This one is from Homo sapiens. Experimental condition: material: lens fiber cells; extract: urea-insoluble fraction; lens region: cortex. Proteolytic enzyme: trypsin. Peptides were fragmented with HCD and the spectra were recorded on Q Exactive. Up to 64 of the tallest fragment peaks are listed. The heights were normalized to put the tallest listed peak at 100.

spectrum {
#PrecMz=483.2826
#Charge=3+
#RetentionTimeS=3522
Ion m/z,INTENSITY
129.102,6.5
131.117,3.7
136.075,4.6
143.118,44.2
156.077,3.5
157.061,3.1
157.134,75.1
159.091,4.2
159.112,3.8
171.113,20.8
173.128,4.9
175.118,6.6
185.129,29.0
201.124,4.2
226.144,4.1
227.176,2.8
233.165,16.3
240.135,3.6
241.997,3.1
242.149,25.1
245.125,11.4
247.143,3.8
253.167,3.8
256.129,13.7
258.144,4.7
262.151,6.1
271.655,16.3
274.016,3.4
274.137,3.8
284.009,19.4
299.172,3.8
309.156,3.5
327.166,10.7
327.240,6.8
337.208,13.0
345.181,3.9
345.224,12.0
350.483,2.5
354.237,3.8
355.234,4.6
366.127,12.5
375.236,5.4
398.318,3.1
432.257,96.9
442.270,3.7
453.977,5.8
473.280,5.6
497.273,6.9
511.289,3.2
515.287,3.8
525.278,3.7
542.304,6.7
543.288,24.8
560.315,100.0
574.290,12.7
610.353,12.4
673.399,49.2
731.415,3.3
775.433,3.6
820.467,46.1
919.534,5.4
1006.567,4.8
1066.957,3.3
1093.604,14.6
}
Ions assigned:
* 143.12 = internal LG-CO
* 157.13 = a(2)+
* 171.11 = internal LG
* 173.13 = internal IS-CO
* 185.13 = b(2)+
* 201.12 = internal IS
* 240.14 = internal GIS-H2O
* 242.15 = b(3)+
* 245.13 = y(2)-NH3+
* 247.14 = internal VF
* 258.14 = internal GIS
* 262.15 = y(2)+
* 271.66 = y(5)-H2O++
* 299.17 = internal LQG
* 327.24 = a(4)+
* 337.21 = y(6)++
* 355.23 = b(4)+
* 375.24 = y(3)+
* 432.26 = y(4)+
* 442.27 = b(5)+
* 511.29 = b(6)-H2O+
* 542.30 = y(5)-H2O+
* 543.29 = y(5)-NH3+
* 560.32 = y(5)+
* 610.35 = b(7)-H2O+
* 673.40 = y(6)+
* 775.43 = b(8)+
* 820.47 = y(7)+
* 919.53 = y(8)+
* 1006.57 = y(9)+
* 1093.60 = y(10)+
Best hit: ALGISSVFLQGLRS (firm, 99%)
Calculated mass: 1446.8195 Da; Precursor mass error: +4.5 ppm; Explained intensity: 76%; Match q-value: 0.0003; Source protein: Phakinin (BFSP2, Q13515); Position in protein: 77-90; Organism: Homo sapiens; Peptide ends: one end was not made by the enzyme; Order not shown by the fragments: A1-L2, R13-S14